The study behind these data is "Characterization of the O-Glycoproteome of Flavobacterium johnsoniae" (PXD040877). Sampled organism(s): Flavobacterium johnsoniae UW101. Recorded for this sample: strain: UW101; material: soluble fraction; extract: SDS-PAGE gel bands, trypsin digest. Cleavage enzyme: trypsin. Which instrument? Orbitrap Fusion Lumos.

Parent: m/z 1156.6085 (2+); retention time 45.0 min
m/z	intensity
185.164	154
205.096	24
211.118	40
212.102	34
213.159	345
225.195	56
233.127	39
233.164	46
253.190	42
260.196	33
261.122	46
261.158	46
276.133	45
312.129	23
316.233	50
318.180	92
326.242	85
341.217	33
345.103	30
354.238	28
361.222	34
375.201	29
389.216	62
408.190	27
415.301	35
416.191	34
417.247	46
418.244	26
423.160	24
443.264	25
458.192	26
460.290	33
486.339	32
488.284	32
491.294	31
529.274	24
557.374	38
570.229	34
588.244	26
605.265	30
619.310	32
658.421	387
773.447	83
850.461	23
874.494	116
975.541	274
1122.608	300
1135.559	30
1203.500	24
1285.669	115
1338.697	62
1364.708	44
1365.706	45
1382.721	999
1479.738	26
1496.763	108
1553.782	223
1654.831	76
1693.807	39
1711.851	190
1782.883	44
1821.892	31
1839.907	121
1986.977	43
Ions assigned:
185.164: a2
205.096: internal FG
212.102: internal NP
213.159: b2
233.127: internal PY-CO
233.164: internal IF-CO
261.122: internal PY
261.158: internal IF
276.133: internal FGA
316.233: y2
318.180: internal IFG
326.242: b3
389.216: internal IFGA
408.190: internal PYF
415.301: y3
417.247: internal VIFG
486.339: y4
557.374: y5
658.421: y6
773.447: y7
874.494: y8
975.541: y9
1122.608: y10
1285.669: y11
1364.708: y12-H2O
1365.706: y12-NH3
1382.721: y12
1479.738: y13-NH3
1496.763: y13
1553.782: y14
1711.851: y16
1782.883: y17
1821.892: y18-H2O
1839.907: y18
1986.977: y19
Hits:
  IVIFGAGTGNPYFTTDTAAVLR(me2) - 0.90
Elemental formula: C107H166N26O31 | Theoretical neutral mass: 2311.2212 Da | Share of listed intensity explained: 82% | Protein match: Uridylate kinase (pyrH, A5FMF5) | Position in protein: 125-146 | Neutral mass: 2311.202 Da | Order not shown by the fragments: I1-V2, G7-T8, L21-R22